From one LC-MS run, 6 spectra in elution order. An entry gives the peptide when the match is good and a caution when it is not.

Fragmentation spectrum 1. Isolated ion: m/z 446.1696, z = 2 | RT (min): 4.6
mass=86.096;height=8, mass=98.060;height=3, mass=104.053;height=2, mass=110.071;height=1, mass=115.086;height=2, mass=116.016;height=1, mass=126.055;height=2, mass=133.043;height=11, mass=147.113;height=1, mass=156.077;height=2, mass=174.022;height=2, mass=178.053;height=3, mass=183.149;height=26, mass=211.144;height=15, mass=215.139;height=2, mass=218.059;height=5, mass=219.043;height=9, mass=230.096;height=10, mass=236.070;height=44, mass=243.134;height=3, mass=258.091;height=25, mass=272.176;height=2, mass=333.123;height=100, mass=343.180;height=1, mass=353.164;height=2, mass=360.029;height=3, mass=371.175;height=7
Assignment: no confident match

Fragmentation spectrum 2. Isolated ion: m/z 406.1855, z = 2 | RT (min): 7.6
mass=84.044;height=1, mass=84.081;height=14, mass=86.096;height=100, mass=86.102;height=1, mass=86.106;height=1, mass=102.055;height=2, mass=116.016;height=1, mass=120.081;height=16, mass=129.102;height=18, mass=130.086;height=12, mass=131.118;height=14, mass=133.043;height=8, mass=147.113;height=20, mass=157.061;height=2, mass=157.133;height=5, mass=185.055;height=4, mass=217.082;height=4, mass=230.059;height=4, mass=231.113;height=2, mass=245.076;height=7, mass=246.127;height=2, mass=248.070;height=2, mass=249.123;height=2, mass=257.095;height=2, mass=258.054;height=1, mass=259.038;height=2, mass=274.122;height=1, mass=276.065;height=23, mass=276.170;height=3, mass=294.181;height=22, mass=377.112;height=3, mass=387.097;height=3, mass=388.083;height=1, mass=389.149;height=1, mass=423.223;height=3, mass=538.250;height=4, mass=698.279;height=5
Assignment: unassigned

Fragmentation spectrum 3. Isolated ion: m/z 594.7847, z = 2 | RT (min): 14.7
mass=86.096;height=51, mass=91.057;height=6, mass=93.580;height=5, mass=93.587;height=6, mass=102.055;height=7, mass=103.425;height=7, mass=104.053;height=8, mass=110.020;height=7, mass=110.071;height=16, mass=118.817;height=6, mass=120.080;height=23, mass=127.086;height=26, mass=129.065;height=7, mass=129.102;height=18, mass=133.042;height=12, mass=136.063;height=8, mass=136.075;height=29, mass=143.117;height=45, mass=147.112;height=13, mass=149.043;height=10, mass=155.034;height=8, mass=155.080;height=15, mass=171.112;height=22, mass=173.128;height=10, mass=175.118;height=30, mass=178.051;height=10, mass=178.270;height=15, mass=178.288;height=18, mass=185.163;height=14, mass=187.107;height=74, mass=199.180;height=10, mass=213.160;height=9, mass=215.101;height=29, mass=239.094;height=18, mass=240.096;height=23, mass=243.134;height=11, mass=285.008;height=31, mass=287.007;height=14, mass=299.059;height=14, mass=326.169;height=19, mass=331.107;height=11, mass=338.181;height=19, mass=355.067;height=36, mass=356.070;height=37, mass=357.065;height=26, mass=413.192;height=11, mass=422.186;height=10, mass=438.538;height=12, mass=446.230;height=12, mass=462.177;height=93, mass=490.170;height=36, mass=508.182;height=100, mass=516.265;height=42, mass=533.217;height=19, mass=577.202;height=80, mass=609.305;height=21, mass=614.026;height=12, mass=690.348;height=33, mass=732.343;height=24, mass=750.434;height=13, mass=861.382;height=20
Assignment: DVLETDGHFR (likely, 75%) / anything else (unlikely, 25%)
Interpreted peaks:
mass=86.096;height=51 <immonium L/I>, mass=91.057;height=6 <n/a>, mass=93.580;height=5 <n/a>, mass=93.587;height=6 <n/a>, mass=102.055;height=7 <immonium E>, mass=103.425;height=7 <n/a>, mass=104.053;height=8 <n/a>, mass=110.020;height=7 <n/a>, mass=110.071;height=16 <immonium H>, mass=118.817;height=6 <n/a>, mass=120.080;height=23 <immonium F>, mass=127.086;height=26 <n/a>, mass=129.065;height=7 <n/a>, mass=129.102;height=18 <n/a>, mass=133.042;height=12 <n/a>, mass=136.063;height=8 <n/a>, mass=136.075;height=29 <n/a>, mass=143.117;height=45 <n/a>, mass=147.112;height=13 <n/a>, mass=149.043;height=10 <n/a>, mass=155.034;height=8 <n/a>, mass=155.080;height=15 <n/a>, mass=171.112;height=22 <n/a>, mass=173.128;height=10 <n/a>, mass=175.118;height=30 <y(1)>, mass=178.051;height=10 <n/a>, mass=178.270;height=15 <n/a>, mass=178.288;height=18 <n/a>, mass=185.163;height=14 <n/a>, mass=187.107;height=74 <a(2)>, mass=199.180;height=10 <n/a>, mass=213.160;height=9 <n/a>, mass=215.101;height=29 <b(2)>, mass=239.094;height=18 <n/a>, mass=240.096;height=23 <n/a>, mass=243.134;height=11 <n/a>, mass=285.008;height=31 <n/a>, mass=287.007;height=14 <n/a>, mass=299.059;height=14 <n/a>, mass=326.169;height=19 <n/a>, mass=331.107;height=11 <n/a>, mass=338.181;height=19 <n/a>, mass=355.067;height=36 <n/a>, mass=356.070;height=37 <n/a>, mass=357.065;height=26 <n/a>, mass=413.192;height=11 <n/a>, mass=422.186;height=10 <y(7)-H2O++>, mass=438.538;height=12 <n/a>, mass=446.230;height=12 <n/a>, mass=462.177;height=93 <n/a>, mass=490.170;height=36 <n/a>, mass=508.182;height=100 <n/a>, mass=516.265;height=42 <y(4)>, mass=533.217;height=19 <n/a>, mass=577.202;height=80 <n/a>, mass=609.305;height=21 <n/a>, mass=614.026;height=12 <n/a>, mass=690.348;height=33 <n/a>, mass=732.343;height=24 <y(6)>, mass=750.434;height=13 <n/a>, mass=861.382;height=20 <y(7)>

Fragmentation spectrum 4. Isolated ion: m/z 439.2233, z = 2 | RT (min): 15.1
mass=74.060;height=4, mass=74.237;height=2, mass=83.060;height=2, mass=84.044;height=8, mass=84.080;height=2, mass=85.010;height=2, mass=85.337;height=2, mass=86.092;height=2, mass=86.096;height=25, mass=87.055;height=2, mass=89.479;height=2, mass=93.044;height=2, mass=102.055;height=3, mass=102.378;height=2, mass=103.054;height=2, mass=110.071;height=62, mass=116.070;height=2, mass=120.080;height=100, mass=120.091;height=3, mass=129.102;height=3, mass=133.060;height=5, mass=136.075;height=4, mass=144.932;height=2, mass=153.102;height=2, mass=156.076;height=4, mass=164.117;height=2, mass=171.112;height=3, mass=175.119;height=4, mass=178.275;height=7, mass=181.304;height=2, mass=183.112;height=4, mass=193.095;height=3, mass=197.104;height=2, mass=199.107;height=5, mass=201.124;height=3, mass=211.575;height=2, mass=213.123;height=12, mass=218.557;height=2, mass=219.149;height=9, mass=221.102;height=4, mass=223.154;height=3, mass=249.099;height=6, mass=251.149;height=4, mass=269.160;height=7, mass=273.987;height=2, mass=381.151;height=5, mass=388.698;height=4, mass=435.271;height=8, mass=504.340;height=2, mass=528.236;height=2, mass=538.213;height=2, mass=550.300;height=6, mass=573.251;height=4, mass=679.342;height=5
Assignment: TPEDFIR (likely, 75%) / anything else (unlikely, 25%)
Interpreted peaks:
mass=74.060;height=4 <a(1)>, mass=74.237;height=2 <n/a>, mass=83.060;height=2 <n/a>, mass=84.044;height=8 <immonium E-H2O>, mass=84.080;height=2 <n/a>, mass=85.010;height=2 <n/a>, mass=85.337;height=2 <n/a>, mass=86.092;height=2 <n/a>, mass=86.096;height=25 <immonium L/I>, mass=87.055;height=2 <n/a>, mass=89.479;height=2 <n/a>, mass=93.044;height=2 <n/a>, mass=102.055;height=3 <immonium E>, mass=102.378;height=2 <n/a>, mass=103.054;height=2 <n/a>, mass=110.071;height=62 <n/a>, mass=116.070;height=2 <n/a>, mass=120.080;height=100 <immonium F>, mass=120.091;height=3 <n/a>, mass=129.102;height=3 <n/a>, mass=133.060;height=5 <n/a>, mass=136.075;height=4 <n/a>, mass=144.932;height=2 <n/a>, mass=153.102;height=2 <n/a>, mass=156.076;height=4 <n/a>, mass=164.117;height=2 <n/a>, mass=171.112;height=3 <a(2)>, mass=175.119;height=4 <y(1)>, mass=178.275;height=7 <n/a>, mass=181.304;height=2 <n/a>, mass=183.112;height=4 <n/a>, mass=193.095;height=3 <n/a>, mass=197.104;height=2 <n/a>, mass=199.107;height=5 <b(2)>, mass=201.124;height=3 <n/a>, mass=211.575;height=2 <n/a>, mass=213.123;height=12 <n/a>, mass=218.557;height=2 <n/a>, mass=219.149;height=9 <n/a>, mass=221.102;height=4 <n/a>, mass=223.154;height=3 <n/a>, mass=249.099;height=6 <n/a>, mass=251.149;height=4 <n/a>, mass=269.160;height=7 <n/a>, mass=273.987;height=2 <n/a>, mass=381.151;height=5 <n/a>, mass=388.698;height=4 <y(6)++>, mass=435.271;height=8 <y(3)>, mass=504.340;height=2 <n/a>, mass=528.236;height=2 <n/a>, mass=538.213;height=2 <n/a>, mass=550.300;height=6 <y(4)>, mass=573.251;height=4 <n/a>, mass=679.342;height=5 <y(5)>

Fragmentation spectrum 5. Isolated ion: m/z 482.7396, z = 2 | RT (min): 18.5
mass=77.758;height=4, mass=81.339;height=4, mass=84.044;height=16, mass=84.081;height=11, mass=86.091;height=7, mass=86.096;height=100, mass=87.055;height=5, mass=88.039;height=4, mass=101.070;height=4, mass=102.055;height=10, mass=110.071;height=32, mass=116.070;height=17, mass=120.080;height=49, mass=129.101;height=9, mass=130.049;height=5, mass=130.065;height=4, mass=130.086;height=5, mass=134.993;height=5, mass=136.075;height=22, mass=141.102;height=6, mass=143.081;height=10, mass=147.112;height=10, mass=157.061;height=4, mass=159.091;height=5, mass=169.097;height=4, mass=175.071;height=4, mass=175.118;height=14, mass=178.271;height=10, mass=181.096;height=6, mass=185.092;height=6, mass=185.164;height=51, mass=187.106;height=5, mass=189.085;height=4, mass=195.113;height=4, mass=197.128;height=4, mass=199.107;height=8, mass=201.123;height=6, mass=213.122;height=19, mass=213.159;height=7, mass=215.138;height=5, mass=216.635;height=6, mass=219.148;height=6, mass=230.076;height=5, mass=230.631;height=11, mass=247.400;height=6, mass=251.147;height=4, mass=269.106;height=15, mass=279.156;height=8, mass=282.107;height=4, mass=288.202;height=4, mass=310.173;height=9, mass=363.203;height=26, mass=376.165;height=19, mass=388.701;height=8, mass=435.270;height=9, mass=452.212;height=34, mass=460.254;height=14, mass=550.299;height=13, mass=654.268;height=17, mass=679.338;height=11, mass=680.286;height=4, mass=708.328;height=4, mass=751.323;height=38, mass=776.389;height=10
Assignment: STPEDFIR (probable, 90%)
Modified residues: none
Share of listed intensity explained: 32%
Protein: Talin-1 (TLN1, Q9Y490)
Termini: one end was not made by the enzyme
Residues the ladder does not order: S1-T2
Interpreted peaks:
mass=77.758;height=4 <n/a>, mass=81.339;height=4 <n/a>, mass=84.044;height=16 <immonium E-H2O>, mass=84.081;height=11 <n/a>, mass=86.091;height=7 <n/a>, mass=86.096;height=100 <immonium L/I>, mass=87.055;height=5 <n/a>, mass=88.039;height=4 <immonium D>, mass=101.070;height=4 <n/a>, mass=102.055;height=10 <immonium E>, mass=110.071;height=32 <n/a>, mass=116.070;height=17 <n/a>, mass=120.080;height=49 <immonium F>, mass=129.101;height=9 <n/a>, mass=130.049;height=5 <n/a>, mass=130.065;height=4 <n/a>, mass=130.086;height=5 <n/a>, mass=134.993;height=5 <n/a>, mass=136.075;height=22 <n/a>, mass=141.102;height=6 <n/a>, mass=143.081;height=10 <n/a>, mass=147.112;height=10 <n/a>, mass=157.061;height=4 <n/a>, mass=159.091;height=5 <n/a>, mass=169.097;height=4 <n/a>, mass=175.071;height=4 <n/a>, mass=175.118;height=14 <y(1)>, mass=178.271;height=10 <n/a>, mass=181.096;height=6 <n/a>, mass=185.092;height=6 <n/a>, mass=185.164;height=51 <n/a>, mass=187.106;height=5 <n/a>, mass=189.085;height=4 <b(2)>, mass=195.113;height=4 <n/a>, mass=197.128;height=4 <n/a>, mass=199.107;height=8 <n/a>, mass=201.123;height=6 <n/a>, mass=213.122;height=19 <n/a>, mass=213.159;height=7 <n/a>, mass=215.138;height=5 <n/a>, mass=216.635;height=6 <n/a>, mass=219.148;height=6 <n/a>, mass=230.076;height=5 <n/a>, mass=230.631;height=11 <n/a>, mass=247.400;height=6 <n/a>, mass=251.147;height=4 <n/a>, mass=269.106;height=15 <n/a>, mass=279.156;height=8 <n/a>, mass=282.107;height=4 <n/a>, mass=288.202;height=4 <y(2)>, mass=310.173;height=9 <n/a>, mass=363.203;height=26 <n/a>, mass=376.165;height=19 <n/a>, mass=388.701;height=8 <y(6)++>, mass=435.270;height=9 <y(3)>, mass=452.212;height=34 <n/a>, mass=460.254;height=14 <n/a>, mass=550.299;height=13 <y(4)>, mass=654.268;height=17 <n/a>, mass=679.338;height=11 <y(5)>, mass=680.286;height=4 <n/a>, mass=708.328;height=4 <n/a>, mass=751.323;height=38 <n/a>, mass=776.389;height=10 <y(6)>

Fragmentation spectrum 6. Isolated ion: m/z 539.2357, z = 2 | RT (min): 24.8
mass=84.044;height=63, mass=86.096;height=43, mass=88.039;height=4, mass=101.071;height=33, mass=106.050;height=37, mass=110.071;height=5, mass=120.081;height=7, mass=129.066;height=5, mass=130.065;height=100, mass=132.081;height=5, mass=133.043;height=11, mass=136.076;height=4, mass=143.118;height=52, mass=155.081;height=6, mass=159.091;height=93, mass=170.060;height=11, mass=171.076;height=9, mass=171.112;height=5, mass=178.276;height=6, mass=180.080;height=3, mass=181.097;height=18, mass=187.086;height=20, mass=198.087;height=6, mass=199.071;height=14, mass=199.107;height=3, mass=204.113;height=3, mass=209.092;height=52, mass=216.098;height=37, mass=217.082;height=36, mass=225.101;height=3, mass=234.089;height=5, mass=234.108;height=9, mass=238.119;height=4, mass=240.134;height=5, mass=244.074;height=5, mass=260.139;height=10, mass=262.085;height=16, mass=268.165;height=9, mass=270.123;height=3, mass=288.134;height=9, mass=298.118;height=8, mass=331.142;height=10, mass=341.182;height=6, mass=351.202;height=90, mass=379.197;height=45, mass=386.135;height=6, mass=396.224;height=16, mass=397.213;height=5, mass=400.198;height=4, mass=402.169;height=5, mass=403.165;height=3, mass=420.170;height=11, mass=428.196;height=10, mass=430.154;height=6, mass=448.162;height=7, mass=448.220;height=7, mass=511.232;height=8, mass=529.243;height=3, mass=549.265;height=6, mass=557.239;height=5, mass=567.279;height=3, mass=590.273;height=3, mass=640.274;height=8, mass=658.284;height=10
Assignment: EPGLC(+57.02)TWQS (confident, 99%)
Modified residues: carbamidomethylation on C5
Share of listed intensity explained: 51%
Protein: Metalloproteinase inhibitor 1 (TIMP1, P01033)
Termini: one end was not made by the enzyme
Residues the ladder does not order: E1-C5
Interpreted peaks:
mass=84.044;height=63 <immonium E-H2O>, mass=86.096;height=43 <immonium L/I>, mass=88.039;height=4 <y(1)-H2O>, mass=101.071;height=33 <immonium Q>, mass=106.050;height=37 <y(1)>, mass=110.071;height=5 <n/a>, mass=120.081;height=7 <n/a>, mass=129.066;height=5 <n/a>, mass=130.065;height=100 <n/a>, mass=132.081;height=5 <n/a>, mass=133.043;height=11 <immonium C(cam)>, mass=136.076;height=4 <n/a>, mass=143.118;height=52 <n/a>, mass=155.081;height=6 <n/a>, mass=159.091;height=93 <immonium W>, mass=170.060;height=11 <n/a>, mass=171.076;height=9 <n/a>, mass=171.112;height=5 <n/a>, mass=178.276;height=6 <n/a>, mass=180.080;height=3 <n/a>, mass=181.097;height=18 <n/a>, mass=187.086;height=20 <n/a>, mass=198.087;height=6 <n/a>, mass=199.071;height=14 <n/a>, mass=199.107;height=3 <a(2)>, mass=204.113;height=3 <n/a>, mass=209.092;height=52 <b(2)-H2O>, mass=216.098;height=37 <y(2)-H2O>, mass=217.082;height=36 <y(2)-NH3>, mass=225.101;height=3 <n/a>, mass=234.089;height=5 <n/a>, mass=234.108;height=9 <y(2)>, mass=238.119;height=4 <n/a>, mass=240.134;height=5 <n/a>, mass=244.074;height=5 <n/a>, mass=260.139;height=10 <n/a>, mass=262.085;height=16 <n/a>, mass=268.165;height=9 <int. PGL>, mass=270.123;height=3 <n/a>, mass=288.134;height=9 <n/a>, mass=298.118;height=8 <n/a>, mass=331.142;height=10 <int. GLC(+57.02)>, mass=341.182;height=6 <n/a>, mass=351.202;height=90 <n/a>, mass=379.197;height=45 <b(4)-H2O>, mass=386.135;height=6 <n/a>, mass=396.224;height=16 <n/a>, mass=397.213;height=5 <n/a>, mass=400.198;height=4 <n/a>, mass=402.169;height=5 <n/a>, mass=403.165;height=3 <y(3)-NH3>, mass=420.170;height=11 <n/a>, mass=428.196;height=10 <int. PGLC(+57.02)>, mass=430.154;height=6 <int. C(+57.02)TW-H2O>, mass=448.162;height=7 <int. C(+57.02)TW>, mass=448.220;height=7 <n/a>, mass=511.232;height=8 <n/a>, mass=529.243;height=3 <a(5)>, mass=549.265;height=6 <n/a>, mass=557.239;height=5 <b(5)>, mass=567.279;height=3 <n/a>, mass=590.273;height=3 <n/a>, mass=640.274;height=8 <b(6)-H2O>, mass=658.284;height=10 <b(6)>

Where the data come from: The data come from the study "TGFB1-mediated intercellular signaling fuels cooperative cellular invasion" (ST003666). The sample was obtained from Homo sapiens. Experimental condition: material: conditioned medium; strain: follower subpopulation. The protease here was trypsin. Instrument: Thermo Orbitrap Fusion Lumos Tribrid (fragmentation by HCD).